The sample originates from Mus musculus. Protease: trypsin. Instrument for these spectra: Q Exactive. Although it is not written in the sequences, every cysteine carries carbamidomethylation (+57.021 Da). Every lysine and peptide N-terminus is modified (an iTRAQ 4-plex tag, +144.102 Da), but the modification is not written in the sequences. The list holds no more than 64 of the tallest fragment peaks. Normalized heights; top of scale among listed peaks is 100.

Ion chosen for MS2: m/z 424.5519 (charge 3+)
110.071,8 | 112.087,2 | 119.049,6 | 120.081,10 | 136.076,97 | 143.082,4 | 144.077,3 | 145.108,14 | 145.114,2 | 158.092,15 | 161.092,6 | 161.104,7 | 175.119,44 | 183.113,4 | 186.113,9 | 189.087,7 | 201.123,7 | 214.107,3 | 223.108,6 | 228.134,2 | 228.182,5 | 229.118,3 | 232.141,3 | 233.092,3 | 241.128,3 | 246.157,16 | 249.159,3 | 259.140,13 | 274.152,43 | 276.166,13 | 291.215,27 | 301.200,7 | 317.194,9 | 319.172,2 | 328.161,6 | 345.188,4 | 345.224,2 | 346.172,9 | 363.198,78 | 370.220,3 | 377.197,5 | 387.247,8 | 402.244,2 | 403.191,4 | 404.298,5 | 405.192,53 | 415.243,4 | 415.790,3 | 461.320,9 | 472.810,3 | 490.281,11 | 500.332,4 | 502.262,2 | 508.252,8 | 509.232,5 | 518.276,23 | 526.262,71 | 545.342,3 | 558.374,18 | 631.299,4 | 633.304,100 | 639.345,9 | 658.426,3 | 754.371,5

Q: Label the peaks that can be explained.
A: 112.087 = imm(R-NH3), 136.076 = imm(Y), 145.108 = whole tag, 158.092 = y1-NH3, 161.092 = internal ST-CO, 175.119 = y1, 189.087 = internal ST, 201.123 = internal ID-CO, 229.118 = internal ID, 246.157 = a1, 259.140 = y2-NH3, 274.152 = b1, 276.166 = y2, 345.188 = y3-H2O, 346.172 = y3-NH3, 363.198 = y3, 377.197 = a2, 405.192 = b2, 490.281 = a3, 508.252 = y4-H2O, 509.232 = y4-NH3, 518.276 = b3, 526.262 = y4, 633.304 = b4, 639.345 = y5, 754.371 = y6

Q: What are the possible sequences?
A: EMIDIYSTR (confidence 99%)